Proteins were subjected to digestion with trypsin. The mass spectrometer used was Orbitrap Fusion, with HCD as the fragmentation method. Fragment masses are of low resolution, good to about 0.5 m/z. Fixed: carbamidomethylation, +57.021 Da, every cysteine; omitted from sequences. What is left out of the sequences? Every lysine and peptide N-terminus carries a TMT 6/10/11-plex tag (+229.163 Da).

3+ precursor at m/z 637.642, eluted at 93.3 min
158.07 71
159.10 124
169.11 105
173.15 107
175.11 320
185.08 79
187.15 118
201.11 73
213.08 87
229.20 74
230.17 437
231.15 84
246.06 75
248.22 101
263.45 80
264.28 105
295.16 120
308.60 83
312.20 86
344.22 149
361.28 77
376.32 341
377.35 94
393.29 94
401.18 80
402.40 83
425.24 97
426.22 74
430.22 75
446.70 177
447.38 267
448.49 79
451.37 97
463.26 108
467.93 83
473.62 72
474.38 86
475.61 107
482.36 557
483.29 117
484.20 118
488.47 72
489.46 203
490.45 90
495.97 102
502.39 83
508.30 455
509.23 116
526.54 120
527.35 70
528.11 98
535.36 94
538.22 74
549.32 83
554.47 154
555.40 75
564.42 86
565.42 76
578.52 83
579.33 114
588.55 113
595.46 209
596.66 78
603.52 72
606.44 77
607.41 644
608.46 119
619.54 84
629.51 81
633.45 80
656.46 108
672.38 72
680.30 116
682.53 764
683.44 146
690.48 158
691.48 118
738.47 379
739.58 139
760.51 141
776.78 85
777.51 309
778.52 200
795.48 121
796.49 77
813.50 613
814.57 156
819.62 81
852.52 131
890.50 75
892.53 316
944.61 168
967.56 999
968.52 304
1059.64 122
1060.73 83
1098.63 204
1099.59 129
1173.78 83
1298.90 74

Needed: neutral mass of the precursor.
Neutral mass: 1909.904 Da; formula: (m/z − 1.00728) × 3.

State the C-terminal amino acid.
R, that is, arginine.

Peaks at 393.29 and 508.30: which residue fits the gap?
The difference is 115.01, which corresponds to aspartate (D), residue mass 115.03.

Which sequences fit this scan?
YDVMNDMMSLGIHR [confident]

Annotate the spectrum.
y1 = 175.11, y2 = 312.20, b1 = 393.29, y3 = 425.24, y4 = 482.36, y4 M+1 = 483.29, b2 = 508.30, b2 M+1 = 509.23, y10-H2O^2+ or y5-NH3 = 578.52, y5 = 595.46, b8-H2O^2+ = 606.44, b3 = 607.41, b3 M+1 = 608.46, y6 = 682.53, y6 M+1 = 683.44, b4 = 738.47, b4 M+1 = 739.58, y7 = 813.50, y7 M+1 = 814.57, b5 = 852.52, y8 = 944.61, b6 = 967.56, b6 M+1 = 968.52, y9 = 1059.64, y9 M+1 = 1060.73, b7 = 1098.63, b7 M+1 = 1099.59, y10 = 1173.78

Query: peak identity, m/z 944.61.
m/z 944.61 = y8; the last 8 residues (MMSLGIHR), charge 1+.